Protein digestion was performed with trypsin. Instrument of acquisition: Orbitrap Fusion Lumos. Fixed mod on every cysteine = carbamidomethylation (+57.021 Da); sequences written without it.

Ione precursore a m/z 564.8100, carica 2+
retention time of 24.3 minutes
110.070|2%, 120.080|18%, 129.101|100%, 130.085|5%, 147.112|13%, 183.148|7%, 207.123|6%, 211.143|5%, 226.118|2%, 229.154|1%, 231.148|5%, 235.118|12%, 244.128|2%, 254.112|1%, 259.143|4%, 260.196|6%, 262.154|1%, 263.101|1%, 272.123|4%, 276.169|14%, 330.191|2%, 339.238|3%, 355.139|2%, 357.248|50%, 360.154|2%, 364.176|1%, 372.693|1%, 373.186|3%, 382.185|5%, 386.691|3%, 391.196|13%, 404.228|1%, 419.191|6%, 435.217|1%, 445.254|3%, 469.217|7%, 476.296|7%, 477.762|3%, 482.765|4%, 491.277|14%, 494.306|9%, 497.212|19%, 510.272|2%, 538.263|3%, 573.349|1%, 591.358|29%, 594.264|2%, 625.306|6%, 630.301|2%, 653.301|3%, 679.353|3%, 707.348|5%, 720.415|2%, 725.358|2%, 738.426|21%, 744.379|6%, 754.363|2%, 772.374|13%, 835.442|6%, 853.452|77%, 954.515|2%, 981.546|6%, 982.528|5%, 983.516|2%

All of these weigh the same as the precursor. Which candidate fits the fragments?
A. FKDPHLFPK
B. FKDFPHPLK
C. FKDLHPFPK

B fits best.

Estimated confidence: 99%
Assigned peaks: [(147.112, "y1"), (260.196, "y2"), (357.248, "y3"), (494.306, "y4"), (591.358, "y5"), (738.426, "y6"), (853.452, "y7"), (981.546, "y8"), (491.277, "y8++"), (276.169, "b2"), (391.196, "b3"), (538.263, "b4"), (772.374, "b6"), (386.691, "b6++"), (435.217, "b7++"), (129.101, "y1-H2O"), (130.085, "y1-NH3"), (339.238, "y3-H2O"), (476.296, "y4-H2O"), (835.442, "y7-H2O"), (259.143, "b2-NH3"), (373.186, "b3-H2O"), (754.363, "b6-H2O"), (510.272, "a4"), (744.379, "a6"), (183.148, "internal-PL-CO"), (207.123, "internal-PH-CO"), (211.143, "internal-PL"), (235.118, "internal-PH"), (244.128, "internal-KD"), (263.101, "internal-DF"), (360.154, "internal-DFP"), (382.185, "internal-FPH"), (445.254, "internal-PHPL"), (497.212, "internal-DFPH"), (110.070, "imm H"), (120.080, "imm F")]